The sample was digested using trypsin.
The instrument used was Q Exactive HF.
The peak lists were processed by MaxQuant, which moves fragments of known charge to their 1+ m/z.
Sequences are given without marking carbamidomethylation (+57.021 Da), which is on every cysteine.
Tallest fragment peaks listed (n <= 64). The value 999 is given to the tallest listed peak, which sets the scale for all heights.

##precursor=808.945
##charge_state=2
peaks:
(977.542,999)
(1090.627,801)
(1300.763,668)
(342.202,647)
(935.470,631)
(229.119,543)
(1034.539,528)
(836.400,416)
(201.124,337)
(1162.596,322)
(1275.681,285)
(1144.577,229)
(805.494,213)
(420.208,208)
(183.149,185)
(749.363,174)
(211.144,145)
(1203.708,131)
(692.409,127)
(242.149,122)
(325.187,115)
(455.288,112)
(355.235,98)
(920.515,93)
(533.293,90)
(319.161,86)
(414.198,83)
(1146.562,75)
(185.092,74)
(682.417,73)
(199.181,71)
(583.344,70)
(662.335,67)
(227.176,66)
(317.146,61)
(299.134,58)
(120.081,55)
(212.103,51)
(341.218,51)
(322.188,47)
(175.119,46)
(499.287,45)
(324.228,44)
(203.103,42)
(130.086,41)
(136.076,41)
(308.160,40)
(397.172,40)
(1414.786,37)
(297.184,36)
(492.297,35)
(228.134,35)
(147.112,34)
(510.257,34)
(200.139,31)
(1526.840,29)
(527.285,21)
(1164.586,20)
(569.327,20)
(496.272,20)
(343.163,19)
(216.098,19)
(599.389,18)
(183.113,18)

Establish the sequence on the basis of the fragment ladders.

Precursor record: m/z 808.945 | charge 2+ | neutral mass 1615.875 Da.

y series, read from the C-terminus, beginning at water plus a proton (19.018):
y1 147.112: +128.094 = K
y3 319.161: +172.049 = a gap that may be D + G (this step gives no order)
y4 420.208: +101.047 = T
y5 533.293: +113.085 = L/I
y6 662.335: +129.042 = E
y7 749.363: +87.028 = S
y8 836.400: +87.037 = S
y9 935.470: +99.070 = V
y10 1034.539: +99.069 = V
y11 1162.596: +128.057 = Q
y12 1275.681: +113.085 = L/I
MH+ exceeds the last y ion by 341.20, corresponding to a gap (residues unknown)

b series | from N-terminus | start H+ (1.007):
b2 229.119: +228.112 = a gap that may be D + L/I, or E + V, or M + P (this step gives no order)
b3 342.202: +113.083 = L/I
b4 455.288: +113.086 = L/I
b5 583.344: +128.056 = Q
b6 682.417: +99.073 = V

Putting the steps together: {228.112}LLQVVSSELT{172.049}K. This is not a full sequence. Leu and Ile weigh the same, so both are written L.

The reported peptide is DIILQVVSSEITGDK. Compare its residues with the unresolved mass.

228.112 Da is DI, whose residues add up to 228.111.
172.049 Da is GD, whose residues add up to 172.048.
Its calculated mass is 1615.867 Da, and the precursor gives 1615.875.

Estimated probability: 0.90
Fragment matches:
y1-NH3	130.09
y1	147.11
internal-II-CO	199.18
internal-QV-CO	200.14
a2	201.12
internal-II	227.18
internal-QV	228.13
b2	229.12
internal-LQ	242.15
y3	319.16
internal-LQV	341.22
b3	342.20
internal-ILQ	355.24
y4	420.21
b4	455.29
y5	533.29
b5	583.34
y6	662.34
b6	682.42
y7	749.36
y8	836.40
y9	935.47
y10	1034.54
y11-H2O	1144.58
y11	1162.60
y12	1275.68